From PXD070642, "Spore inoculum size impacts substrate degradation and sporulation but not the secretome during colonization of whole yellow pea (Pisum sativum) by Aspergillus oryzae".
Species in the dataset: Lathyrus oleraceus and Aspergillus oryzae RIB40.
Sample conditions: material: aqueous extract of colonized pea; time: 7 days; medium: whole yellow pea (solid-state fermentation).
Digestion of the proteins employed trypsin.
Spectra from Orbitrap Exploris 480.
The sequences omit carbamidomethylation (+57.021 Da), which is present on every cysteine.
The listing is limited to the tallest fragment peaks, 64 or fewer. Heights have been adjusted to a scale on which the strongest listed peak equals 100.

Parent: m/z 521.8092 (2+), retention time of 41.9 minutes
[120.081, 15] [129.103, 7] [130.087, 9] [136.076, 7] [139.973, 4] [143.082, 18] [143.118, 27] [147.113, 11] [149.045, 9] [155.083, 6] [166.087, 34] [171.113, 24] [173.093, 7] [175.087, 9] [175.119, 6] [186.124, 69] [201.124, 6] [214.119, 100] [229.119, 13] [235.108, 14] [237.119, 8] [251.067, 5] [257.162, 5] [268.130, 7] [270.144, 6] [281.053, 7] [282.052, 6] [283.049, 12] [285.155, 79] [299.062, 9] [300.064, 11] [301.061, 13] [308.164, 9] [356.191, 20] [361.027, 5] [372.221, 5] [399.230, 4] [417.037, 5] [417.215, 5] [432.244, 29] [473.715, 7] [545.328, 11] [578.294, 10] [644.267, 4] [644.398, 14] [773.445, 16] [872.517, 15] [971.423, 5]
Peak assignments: 147.113 [y1], 432.244 [y4], 545.328 [y5], 644.398 [y6], 773.445 [y7], 872.517 [y8], 171.113 [b2], 399.230 [b4], 129.103 [y1-H2O], 130.087 [y1-NH3], 143.118 [a2]
Proposed sequence: AVVEVLPSTK [secure]
Monoisotopic mass: 1041.6070 Da | Mass error: -3.0 ppm | Bond coverage: 6 of 9 | Taxon: Aspergillus oryzae | Specificity: one end was not made by the enzyme | Order not shown by the fragments: A1-V2, P7-T9